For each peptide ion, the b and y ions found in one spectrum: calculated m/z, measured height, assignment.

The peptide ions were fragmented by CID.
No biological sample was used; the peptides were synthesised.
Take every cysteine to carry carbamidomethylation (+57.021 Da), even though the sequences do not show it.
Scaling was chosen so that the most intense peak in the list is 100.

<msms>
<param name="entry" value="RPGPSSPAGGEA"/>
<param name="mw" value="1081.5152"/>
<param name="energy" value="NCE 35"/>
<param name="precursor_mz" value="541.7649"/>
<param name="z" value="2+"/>
<mz_array>254.161 333.140 404.178 432.720 495.267 497.241 501.230 582.299 588.262 750.389 807.411 829.369 864.432</mz_array>
<intensity_array>10 2 2 8 3 100 8 10 1 12 6 10 9</intensity_array>
<ann>"b2" "y4" "y5" "b10^2" "b5" "b11^2" "y6" "b6" "y7" "b8" "b9" "y10" "b10"</ann>
</msms>

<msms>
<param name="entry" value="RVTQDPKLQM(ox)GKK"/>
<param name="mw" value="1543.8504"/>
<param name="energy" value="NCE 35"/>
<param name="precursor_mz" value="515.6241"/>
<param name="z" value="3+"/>
<mz_array>473.281 600.310 699.880 720.407</mz_array>
<intensity_array>100 53 3 3</intensity_array>
<ann>"y8^2" "b5" "b12^2" "y6"</ann>
</msms>

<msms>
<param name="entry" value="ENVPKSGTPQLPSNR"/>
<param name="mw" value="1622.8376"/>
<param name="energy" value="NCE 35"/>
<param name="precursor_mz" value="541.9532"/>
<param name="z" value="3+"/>
<mz_array>237.127 244.093 293.669 343.161 357.698 376.194 406.225 407.209 455.735 456.749 473.247 519.764 528.775 568.309 576.306 586.331 641.349 690.883 714.389 811.442 813.410 910.463 1038.521 1151.605</mz_array>
<intensity_array>18 6 6 12 5 5 49 17 5 3 100 12 2 5 31 14 42 8 6 3 9 3 2 2</intensity_array>
<ann>"y4^2" "b2" "y5^2" "b3" "y6^2" "y3" "y7^2" "b8^2" "b9^2" "y8^2" "y4" "b10^2" "y10^2" "b5" "b11^2" "y5" "y12^2" "y13^2" "y6" "y7" "b8" "b9" "b10" "b11"</ann>
</msms>

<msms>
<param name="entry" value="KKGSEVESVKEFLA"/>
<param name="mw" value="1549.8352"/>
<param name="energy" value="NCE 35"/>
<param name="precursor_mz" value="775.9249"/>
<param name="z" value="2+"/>
<mz_array>530.293 536.803 601.325 607.345 629.362 674.859 706.413 711.877 731.401 758.404 793.445 845.436 922.488 944.505 1021.556 1072.600 1201.642 1294.652</mz_array>
<intensity_array>2 2 7 6 5 28 2 16 100 10 3 2 3 16 3 8 4 5</intensity_array>
<ann>"b5" "b10^2" "b11^2" "y5" "b6" "b12^2" "y6" "y13^2" "b13^2" "b7" "y7" "b8" "y8" "b9" "y9" "b10" "b11" "y12"</ann>
</msms>

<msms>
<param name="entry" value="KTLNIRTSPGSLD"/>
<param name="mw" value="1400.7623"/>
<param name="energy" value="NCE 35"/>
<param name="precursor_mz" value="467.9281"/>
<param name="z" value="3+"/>
<mz_array>134.045 247.129 363.735 414.259 457.775 488.235 534.812 570.361 578.328 634.870</mz_array>
<intensity_array>3 6 1 3 10 3 3 2 34 100</intensity_array>
<ann>"y1" "y2" "b6^2" "b7^2" "b8^2" "y5" "b10^2" "b5" "b11^2" "b12^2"</ann>
</msms>

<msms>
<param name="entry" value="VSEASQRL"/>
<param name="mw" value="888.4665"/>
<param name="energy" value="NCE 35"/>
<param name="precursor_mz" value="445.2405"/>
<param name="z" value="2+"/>
<mz_array>132.102 187.108 252.150 287.669 288.203 316.150 352.190 379.693 387.187 395.706 416.262 474.219 503.294 574.331 602.278 703.373 758.379 790.405</mz_array>
<intensity_array>4 40 4 2 28 12 15 72 45 25 26 4 90 85 4 100 12 33</intensity_array>
<ann>"y1" "b2" "y4^2" "y5^2" "y2" "b3" "y6^2" "b7^2" "b4" "y7^2" "y3" "b5" "y4" "y5" "b6" "y6" "b7" "y7"</ann>
</msms>

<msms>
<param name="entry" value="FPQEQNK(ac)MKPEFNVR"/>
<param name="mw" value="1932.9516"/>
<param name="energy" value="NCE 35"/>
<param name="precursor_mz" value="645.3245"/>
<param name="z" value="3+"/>
<mz_array>245.128 373.187 381.201 445.248 457.722 502.230 510.768 535.299 587.290 630.288 635.816 652.843 700.337 716.872 744.331 761.394 773.872 781.393 830.893 845.422 889.489 893.949 914.437 1020.530 1045.477 1173.572</mz_array>
<intensity_array>5 11 18 13 24 18 8 11 3 13 24 16 3 32 16 100 3 74 3 66 11 37 13 5 13 3</intensity_array>
<ann>"b2" "b3" "y6^2" "y7^2" "b7^2" "b4" "y8^2" "y4" "b9^2" "b5" "b10^2" "y10^2" "b11^2" "y11^2" "b6" "y6" "b12^2" "y12^2" "b13^2" "y13^2" "y7" "y14^2" "b7" "y8" "b8" "b9"</ann>
</msms>

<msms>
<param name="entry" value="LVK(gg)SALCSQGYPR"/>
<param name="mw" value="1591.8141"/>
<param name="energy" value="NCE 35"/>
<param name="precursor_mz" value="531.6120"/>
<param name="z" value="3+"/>
<mz_array>175.119 213.160 272.172 310.661 354.177 363.729 434.193 435.235 443.744 455.298 487.260 490.735 492.257 542.330 551.290 569.769 579.800 613.367 620.315 661.332 690.838 707.347 709.858 726.451 740.372 867.378 886.482 973.514</mz_array>
<intensity_array>3 16 36 4 18 11 48 21 23 11 14 16 82 10 40 10 16 10 20 18 100 38 4 29 6 8 11 3</intensity_array>
<ann>"y1" "b2" "y2" "y5^2" "y6^2" "b6^2" "y7^2" "y3" "b7^2" "b3" "b8^2" "y8^2" "y4" "b4" "b9^2" "y10^2" "b10^2" "b5" "y5" "b11^2" "y11^2" "y6" "b12^2" "b6" "y12^2" "y7" "b7" "b8"</ann>
</msms>

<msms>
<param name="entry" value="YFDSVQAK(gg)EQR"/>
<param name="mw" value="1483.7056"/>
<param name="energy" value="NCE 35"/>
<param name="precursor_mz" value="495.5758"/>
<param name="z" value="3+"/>
<mz_array>175.119 303.178 311.139 337.683 373.201 426.166 432.220 437.230 486.765 513.198 527.254 530.281 587.794 612.266 655.804 661.328 674.358 740.325 745.395 873.454</mz_array>
<intensity_array>2 7 16 5 11 5 10 7 10 2 1 8 100 3 1 34 5 2 8 3</intensity_array>
<ann>"y1" "y2" "b2" "y4^2" "y5^2" "b3" "y3" "y6^2" "y7^2" "b4" "b8^2" "y8^2" "y9^2" "b5" "b10^2" "y10^2" "y4" "b6" "y5" "y6"</ann>
</msms>

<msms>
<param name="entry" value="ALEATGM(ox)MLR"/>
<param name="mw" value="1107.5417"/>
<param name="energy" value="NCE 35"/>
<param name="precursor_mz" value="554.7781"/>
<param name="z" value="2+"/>
<mz_array>175.119 185.128 288.203 314.171 362.678 385.208 398.196 419.243 462.717 486.256 519.260 543.277 566.279 623.300 690.313 724.348 795.385 821.353 924.428 934.437</mz_array>
<intensity_array>16 21 16 28 7 25 2 12 65 42 16 14 12 100 9 70 82 14 53 39</intensity_array>
<ann>"y1" "b2" "y2" "b3" "y6^2" "b4" "y7^2" "y3" "y8^2" "b5" "y9^2" "b6" "y4" "y5" "b7" "y6" "y7" "b8" "y8" "b9"</ann>
</msms>